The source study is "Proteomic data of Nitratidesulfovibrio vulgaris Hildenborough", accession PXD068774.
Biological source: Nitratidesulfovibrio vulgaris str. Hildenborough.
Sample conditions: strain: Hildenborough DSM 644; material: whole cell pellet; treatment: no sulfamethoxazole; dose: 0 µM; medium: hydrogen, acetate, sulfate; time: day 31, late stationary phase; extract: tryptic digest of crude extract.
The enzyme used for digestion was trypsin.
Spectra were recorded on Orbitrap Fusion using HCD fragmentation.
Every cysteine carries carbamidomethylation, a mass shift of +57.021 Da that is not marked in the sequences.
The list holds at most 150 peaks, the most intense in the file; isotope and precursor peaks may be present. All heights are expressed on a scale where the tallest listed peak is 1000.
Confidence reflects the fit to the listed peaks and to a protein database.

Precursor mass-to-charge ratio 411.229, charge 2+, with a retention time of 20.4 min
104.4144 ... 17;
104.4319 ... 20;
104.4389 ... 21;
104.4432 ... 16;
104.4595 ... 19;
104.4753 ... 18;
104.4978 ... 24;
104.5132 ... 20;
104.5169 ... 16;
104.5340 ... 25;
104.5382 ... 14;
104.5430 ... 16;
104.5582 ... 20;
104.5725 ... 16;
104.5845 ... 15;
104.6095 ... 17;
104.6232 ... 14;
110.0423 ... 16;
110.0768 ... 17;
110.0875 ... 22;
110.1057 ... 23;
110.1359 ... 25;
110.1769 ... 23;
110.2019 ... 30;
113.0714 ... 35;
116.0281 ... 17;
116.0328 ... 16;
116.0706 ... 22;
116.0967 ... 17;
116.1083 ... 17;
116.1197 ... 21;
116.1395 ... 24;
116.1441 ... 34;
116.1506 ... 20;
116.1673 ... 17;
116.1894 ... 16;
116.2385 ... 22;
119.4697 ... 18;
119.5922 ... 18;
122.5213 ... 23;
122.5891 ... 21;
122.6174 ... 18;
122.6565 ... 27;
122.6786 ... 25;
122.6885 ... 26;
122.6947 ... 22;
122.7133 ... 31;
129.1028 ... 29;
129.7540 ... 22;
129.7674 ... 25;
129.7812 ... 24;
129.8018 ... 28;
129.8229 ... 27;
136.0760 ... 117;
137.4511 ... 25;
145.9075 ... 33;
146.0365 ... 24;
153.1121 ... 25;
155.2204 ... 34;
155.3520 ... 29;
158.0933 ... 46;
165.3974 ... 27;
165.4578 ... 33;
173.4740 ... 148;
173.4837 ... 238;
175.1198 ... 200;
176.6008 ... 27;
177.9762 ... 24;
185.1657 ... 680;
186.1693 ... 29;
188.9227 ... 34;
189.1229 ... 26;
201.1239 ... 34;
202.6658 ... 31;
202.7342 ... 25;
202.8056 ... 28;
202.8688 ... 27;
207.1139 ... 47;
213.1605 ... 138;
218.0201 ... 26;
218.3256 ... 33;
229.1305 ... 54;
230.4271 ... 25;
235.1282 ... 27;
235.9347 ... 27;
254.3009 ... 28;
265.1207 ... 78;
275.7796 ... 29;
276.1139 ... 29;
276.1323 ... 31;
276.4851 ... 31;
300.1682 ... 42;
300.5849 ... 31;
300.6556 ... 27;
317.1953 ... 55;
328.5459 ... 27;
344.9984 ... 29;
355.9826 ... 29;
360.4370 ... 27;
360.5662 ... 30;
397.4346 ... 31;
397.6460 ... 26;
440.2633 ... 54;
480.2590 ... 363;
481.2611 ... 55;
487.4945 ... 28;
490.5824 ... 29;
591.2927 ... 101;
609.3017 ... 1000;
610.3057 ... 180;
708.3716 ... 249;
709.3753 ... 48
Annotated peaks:
| m/z | ion |
|---|---|
| 175.1198 | y1 |
| 317.1953 | y3 |
| 480.2590 | y4 |
| 609.3017 | y5 |
| 708.3716 | y6 |
| 213.1605 | b2 |
| 158.0933 | y1-NH3 |
| 229.1305 | y2-NH3 |
| 300.1682 | y3-NH3 |
| 591.2927 | y5-H2O |
| 185.1657 | a2 |
| 136.0760 | immonium Y |
| 186.1693 | a2 13C |
| 481.2611 | y4 13C |
| 610.3057 | y5 13C |
| 709.3753 | y6 13C |
Top candidate: LVEYAAR (near certain)
Mods: none
Formula: C37H60N10O11
Theoretical neutral mass: 820.4443 Da
Share of listed intensity explained: 55%
Bond coverage: 5 of 6
Source protein: Periplasmic [NiFe] hydrogenase large subunit (hysA, Q72AS3)
Protein's organism: Nitratidesulfovibrio vulgaris
Residues whose order the peaks leave open: none